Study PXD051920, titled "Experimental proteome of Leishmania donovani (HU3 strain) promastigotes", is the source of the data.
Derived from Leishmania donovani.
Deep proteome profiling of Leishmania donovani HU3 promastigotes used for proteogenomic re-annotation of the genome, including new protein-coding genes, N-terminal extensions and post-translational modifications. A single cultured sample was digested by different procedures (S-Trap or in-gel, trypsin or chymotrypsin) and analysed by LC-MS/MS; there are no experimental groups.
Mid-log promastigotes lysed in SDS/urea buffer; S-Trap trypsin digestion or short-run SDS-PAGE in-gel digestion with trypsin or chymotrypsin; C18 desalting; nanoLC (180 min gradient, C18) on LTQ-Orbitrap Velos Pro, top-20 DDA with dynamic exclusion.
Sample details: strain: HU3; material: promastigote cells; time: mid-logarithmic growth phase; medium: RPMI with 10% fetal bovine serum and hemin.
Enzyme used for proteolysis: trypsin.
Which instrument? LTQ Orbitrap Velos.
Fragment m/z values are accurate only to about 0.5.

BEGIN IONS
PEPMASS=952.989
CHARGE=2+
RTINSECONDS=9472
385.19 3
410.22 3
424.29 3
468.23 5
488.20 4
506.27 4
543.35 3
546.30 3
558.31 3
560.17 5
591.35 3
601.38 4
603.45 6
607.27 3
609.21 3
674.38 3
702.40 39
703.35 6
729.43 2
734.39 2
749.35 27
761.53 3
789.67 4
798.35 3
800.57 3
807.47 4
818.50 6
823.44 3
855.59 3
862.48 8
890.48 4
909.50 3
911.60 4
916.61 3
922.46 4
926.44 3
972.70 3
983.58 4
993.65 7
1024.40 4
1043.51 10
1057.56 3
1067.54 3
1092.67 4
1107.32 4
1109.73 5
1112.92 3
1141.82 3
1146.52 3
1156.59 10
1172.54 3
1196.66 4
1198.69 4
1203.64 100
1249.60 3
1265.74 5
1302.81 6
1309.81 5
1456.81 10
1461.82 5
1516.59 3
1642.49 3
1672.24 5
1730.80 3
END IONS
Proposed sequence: AYVDPGVPLMLPYNAER (99%)
Modified residues: none
Molecular formula: C87H133N21O25S
Share of listed intensity explained: 57%
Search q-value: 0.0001
Stretches of unproven order: A1-D4, P8-L9, P12-E16
Peaks accounted for:
b(5)	546.30
b(6)	603.45
a(7)	674.38
b(7)	702.40
b(7) iso1	703.35
y(6)	749.35
y(7)	862.48
y(8)	993.65
b(10)	1043.51
b(11)	1156.59
y(10)	1203.64
y(11)	1302.81
y(13)	1456.81
b(16)	1730.80